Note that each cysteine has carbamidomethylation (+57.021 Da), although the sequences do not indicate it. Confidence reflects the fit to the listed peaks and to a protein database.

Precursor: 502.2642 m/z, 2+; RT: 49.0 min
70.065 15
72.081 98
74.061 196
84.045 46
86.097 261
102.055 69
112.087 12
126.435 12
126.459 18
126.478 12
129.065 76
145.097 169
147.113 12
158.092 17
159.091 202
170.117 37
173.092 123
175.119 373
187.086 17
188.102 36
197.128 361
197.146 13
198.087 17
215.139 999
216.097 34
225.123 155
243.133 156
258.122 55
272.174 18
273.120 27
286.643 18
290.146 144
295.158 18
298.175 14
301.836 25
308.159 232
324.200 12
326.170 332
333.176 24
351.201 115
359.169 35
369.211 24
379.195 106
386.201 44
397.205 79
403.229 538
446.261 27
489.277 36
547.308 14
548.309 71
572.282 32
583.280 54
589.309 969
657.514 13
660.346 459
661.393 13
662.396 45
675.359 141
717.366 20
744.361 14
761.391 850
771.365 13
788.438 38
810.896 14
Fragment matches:
y1 175.119
y2 290.146
y3 403.229
y4 589.309
y4++ 295.158
y5 660.346
y6 761.391
b2 243.133
y1-NH3 158.092
y2-NH3 273.120
y3-NH3 386.201
y4-NH3 572.282
y4-NH3++ 286.643
y6-NH3 744.361
b2-H2O 225.123
b3-H2O 326.170
b4-H2O 397.205
a1 102.055
a2 215.139
int(TA-CO) 145.097
int(TA) 173.092
int(AW) 258.122
int(TAW) 359.169
imm. T 74.061
imm. E-H2O 84.045
imm. L/I 86.097
imm. R-NH3 112.087
imm. W 159.091
Interpretation: EITAWLDR
Certainty: 99%
Also possible: none
Modified residues: none | Calculated mass: 1002.5134 Da | Precursor error: +0.4 ppm | Share of listed intensity explained: 78% | Bonds covered: 6 of 7 | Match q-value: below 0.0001 | Species: Sordaria macrospora

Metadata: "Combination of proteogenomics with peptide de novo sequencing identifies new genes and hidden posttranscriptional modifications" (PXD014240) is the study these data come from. Source species: Sordaria macrospora. The sample: strain: R19027 (wild type); genotype: wild type; genome: PRJNA391581; material: mycelium; time: 7 days; medium: BMM liquid medium; method: trypsin digestion, pH 8. Digestion: trypsin.